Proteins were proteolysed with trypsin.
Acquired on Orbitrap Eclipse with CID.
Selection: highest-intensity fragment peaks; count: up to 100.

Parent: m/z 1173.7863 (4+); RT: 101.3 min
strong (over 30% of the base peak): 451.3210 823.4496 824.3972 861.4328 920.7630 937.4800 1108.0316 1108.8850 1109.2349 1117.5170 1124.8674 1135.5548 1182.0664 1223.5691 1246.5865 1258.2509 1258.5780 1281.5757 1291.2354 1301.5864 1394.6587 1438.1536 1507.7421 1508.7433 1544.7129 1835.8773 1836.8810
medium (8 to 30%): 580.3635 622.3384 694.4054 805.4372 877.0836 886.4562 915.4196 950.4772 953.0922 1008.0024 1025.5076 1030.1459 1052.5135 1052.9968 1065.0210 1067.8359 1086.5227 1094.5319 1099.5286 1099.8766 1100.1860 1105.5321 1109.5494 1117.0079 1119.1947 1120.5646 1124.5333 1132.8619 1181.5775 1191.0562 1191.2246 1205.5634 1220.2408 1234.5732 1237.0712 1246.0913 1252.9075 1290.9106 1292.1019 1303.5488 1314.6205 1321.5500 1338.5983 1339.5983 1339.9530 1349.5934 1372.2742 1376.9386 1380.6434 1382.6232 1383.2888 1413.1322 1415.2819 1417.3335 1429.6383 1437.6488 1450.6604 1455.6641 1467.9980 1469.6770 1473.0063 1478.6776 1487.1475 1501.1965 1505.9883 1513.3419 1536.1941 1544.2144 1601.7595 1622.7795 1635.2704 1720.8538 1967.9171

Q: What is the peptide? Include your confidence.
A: [TMTpro]-SETSDINDDLINVDMHEFSNNEK[TMTpro]DES[Phospho]SDENEK[TMTpro]
Conf.: probable
Other candidates: [TMTpro]-SETSDINDDLINVDMHEFSNNEK[TMTpro]DESS[Phospho]DENEK[TMTpro] [unlikely]

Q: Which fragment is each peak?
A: 824.3972: b5+, 1281.5757: b9+, 823.4496: y4+, 1117.5170: b17++ isotope, 937.4800: b6+, 1223.5691: y8-H3PO4+, 1836.8810: b14+ isotope, 1508.7433: b11+ isotope, 1438.1536: y19-H3PO4++ isotope, 1507.7421: b11+, 1394.6587: b10+, 451.3210: y1+, 1835.8773: b14+, 1544.7129: y21-H3PO4++ isotope, 1246.5865: y16-H3PO4++ isotope, 1339.5983: b21-NH3++, 694.4054: y3+, 1117.0079: b17++, 1025.5076: y6+, 1321.5500: y8+, 1094.5319: y7-H3PO4+, 805.4372: y4-H2O+, 1303.5488: y8-H2O+, 1437.6488: y19-H3PO4++, 1314.6205: y17-H3PO4++, 1246.0913: y16-H3PO4++, 622.3384: b3+, 953.0922: y18+++, 1338.5983: y9-H3PO4+, 1181.5775: y15-H3PO4++, 1720.8538: b13+, 1124.5333: b24+++, 580.3635: y2+, 1544.2144: y21-H3PO4++, 950.4772: y11-H3PO4++

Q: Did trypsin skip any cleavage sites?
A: Number missed: 1, directly after K23.

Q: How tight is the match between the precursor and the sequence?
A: The calculated m/z comes out at 1173.7864, for an error of -0.1 ppm.

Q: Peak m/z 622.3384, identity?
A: Assignment for m/z 622.3384: b3+, i.e. the first 3 residues (SET), charge 1+.